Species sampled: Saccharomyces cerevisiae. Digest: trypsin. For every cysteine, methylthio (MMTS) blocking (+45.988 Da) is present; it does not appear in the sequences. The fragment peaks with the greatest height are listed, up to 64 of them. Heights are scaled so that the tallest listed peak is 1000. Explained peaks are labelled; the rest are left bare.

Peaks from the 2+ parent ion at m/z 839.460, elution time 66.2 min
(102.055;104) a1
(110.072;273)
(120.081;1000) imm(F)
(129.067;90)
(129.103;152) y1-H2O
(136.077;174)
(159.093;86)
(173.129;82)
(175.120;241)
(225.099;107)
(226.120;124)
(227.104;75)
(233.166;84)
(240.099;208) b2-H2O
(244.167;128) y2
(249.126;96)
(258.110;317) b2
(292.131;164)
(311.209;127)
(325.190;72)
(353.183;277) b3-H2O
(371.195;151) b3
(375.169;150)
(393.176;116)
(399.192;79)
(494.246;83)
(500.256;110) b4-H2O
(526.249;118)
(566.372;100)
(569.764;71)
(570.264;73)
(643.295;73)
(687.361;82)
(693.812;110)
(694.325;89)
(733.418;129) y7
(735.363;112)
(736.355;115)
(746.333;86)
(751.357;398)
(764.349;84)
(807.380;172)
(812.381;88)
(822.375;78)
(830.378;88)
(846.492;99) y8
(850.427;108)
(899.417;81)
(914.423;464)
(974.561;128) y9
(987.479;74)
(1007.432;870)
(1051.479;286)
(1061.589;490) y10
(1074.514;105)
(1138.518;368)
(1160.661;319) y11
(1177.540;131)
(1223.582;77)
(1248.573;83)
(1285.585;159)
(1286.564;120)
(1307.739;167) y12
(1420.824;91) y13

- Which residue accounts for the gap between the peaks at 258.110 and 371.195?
  Delta = 113.085; match: leucine or isoleucine (L/I) (residue mass 113.084).

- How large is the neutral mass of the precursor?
  From (m/z − 1.00728) × 2 we get 1676.905 Da.

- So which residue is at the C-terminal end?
  Lysine, symbol K.

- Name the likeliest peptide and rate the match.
  #1 EQLFVSQLTSITSPK (0.99)

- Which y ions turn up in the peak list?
  y2, y7, y8, y9, y10, y11, y12 and y13.

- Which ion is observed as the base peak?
  The ion imm(F) accounts for m/z 120.081: the immonium ion of phenylalanine.